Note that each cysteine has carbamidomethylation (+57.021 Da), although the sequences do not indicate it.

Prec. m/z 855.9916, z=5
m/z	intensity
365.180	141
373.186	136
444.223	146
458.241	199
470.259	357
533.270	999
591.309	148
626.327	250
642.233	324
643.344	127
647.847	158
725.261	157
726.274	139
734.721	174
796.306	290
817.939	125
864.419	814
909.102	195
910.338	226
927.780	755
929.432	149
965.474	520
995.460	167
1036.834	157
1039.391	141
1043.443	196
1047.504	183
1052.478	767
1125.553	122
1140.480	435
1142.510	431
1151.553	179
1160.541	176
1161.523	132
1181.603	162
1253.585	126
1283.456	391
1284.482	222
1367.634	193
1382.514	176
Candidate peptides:
* EHAEEEANEEDVLGDETEEEETKPIELPVKEEEPPEK (90%)
Elemental formula: C180H279N43O77; Calculated mass: 4274.9238 Da; Error: -0.5 ppm; Precursor neutral mass: 4274.922 Da; Order not shown by the fragments: E1-E6, G14-E18, E19-E26, P28-E33, P34-K37
Labelled peaks: y24^3 at 927.780, y25^3 at 965.474, b11 at 1283.456, y4 at 470.259, b11^2 at 642.233, b7 at 796.306, b8 at 910.338, b12 at 1382.514, y10 at 1181.603, y11^2 at 647.847, y27^3 at 1036.834, b6 at 725.261, y10^2 at 591.309, b9 at 1039.391, y19^2 at 1125.553

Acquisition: Organism: Homo sapiens. MS/MS fragmentation: HCD.